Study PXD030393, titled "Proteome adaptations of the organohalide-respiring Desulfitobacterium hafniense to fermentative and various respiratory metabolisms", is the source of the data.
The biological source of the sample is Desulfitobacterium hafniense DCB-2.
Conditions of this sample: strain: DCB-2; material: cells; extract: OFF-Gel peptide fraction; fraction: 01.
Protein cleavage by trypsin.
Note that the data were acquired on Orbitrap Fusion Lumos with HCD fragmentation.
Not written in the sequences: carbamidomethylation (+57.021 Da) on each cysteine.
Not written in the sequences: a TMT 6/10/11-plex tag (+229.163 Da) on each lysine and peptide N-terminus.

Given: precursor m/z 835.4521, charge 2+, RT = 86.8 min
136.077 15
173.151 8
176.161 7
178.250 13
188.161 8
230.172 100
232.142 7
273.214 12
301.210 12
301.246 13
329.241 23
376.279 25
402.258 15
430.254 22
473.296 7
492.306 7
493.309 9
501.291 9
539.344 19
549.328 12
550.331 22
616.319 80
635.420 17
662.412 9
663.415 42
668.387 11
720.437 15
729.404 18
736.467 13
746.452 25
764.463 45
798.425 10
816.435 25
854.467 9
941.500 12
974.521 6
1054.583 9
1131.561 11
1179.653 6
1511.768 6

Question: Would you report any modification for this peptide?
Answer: Affirmative: deamidation on Q8.

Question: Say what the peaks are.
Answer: 376.279: y1+; 539.344: y2+; 668.387: y3+; 854.467: y4+; 941.500: y5+; 1054.583: y6+; 301.210: b1+; 430.254: b2+; 501.291: b3+; 616.319: b4+; 729.404: b5+; 816.435: b6+; 1131.561: b8+; 798.425: b6-H2O+; 273.214: a1+; 402.258: a2+; 473.296: a3+; 136.077: imm. Y; 230.172: tag ion

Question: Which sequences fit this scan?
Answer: AEADISWQ(+0.98)YK
ID confidence: 0.99

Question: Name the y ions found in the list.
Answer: y1, y2, y3, y4, y5 and y6.

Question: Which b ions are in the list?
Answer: b1, b2, b3, b4, b5, b6 and b8.

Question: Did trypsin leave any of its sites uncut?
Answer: There are none.